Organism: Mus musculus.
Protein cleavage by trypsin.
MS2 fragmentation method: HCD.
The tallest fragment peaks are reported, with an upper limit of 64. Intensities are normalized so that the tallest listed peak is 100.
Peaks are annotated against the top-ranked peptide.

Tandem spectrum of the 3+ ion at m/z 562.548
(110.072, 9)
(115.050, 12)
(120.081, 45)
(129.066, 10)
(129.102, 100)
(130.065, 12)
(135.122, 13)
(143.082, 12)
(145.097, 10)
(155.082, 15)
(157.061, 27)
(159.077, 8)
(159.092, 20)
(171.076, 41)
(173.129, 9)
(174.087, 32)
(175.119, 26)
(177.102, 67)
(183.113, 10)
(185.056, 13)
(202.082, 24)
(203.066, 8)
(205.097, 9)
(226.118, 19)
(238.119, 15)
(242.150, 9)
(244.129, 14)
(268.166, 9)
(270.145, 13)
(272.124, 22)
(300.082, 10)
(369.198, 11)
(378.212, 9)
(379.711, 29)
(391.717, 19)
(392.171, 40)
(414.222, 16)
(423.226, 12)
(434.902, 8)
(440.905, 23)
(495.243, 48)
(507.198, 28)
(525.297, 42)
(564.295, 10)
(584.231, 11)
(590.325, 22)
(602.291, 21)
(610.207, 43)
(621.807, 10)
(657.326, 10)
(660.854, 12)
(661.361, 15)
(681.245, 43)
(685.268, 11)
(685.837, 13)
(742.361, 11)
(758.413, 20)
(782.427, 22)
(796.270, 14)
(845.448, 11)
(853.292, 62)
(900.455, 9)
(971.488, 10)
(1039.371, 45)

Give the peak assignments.
159.092	immonium W
174.087	a2
175.119	y1
185.056	b2-NH3
202.082	b2
300.082	b3-NH3
392.171	y3
507.198	y4
584.231	y10++
610.207	y5
681.245	y6
685.268	y12++
796.270	y7
853.292	y8
1039.371	y9

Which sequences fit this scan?
NSDSDKWGDACDNCR, secure

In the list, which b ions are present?
b2.

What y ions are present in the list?
y1, y3, y4, y5, y6, y7, y8, y9, y10 and y12.

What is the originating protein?
Cartilage oligomeric matrix protein (Comp, Q9R0G6), residues 336 to 350; number of other genes with the same peptide: 1.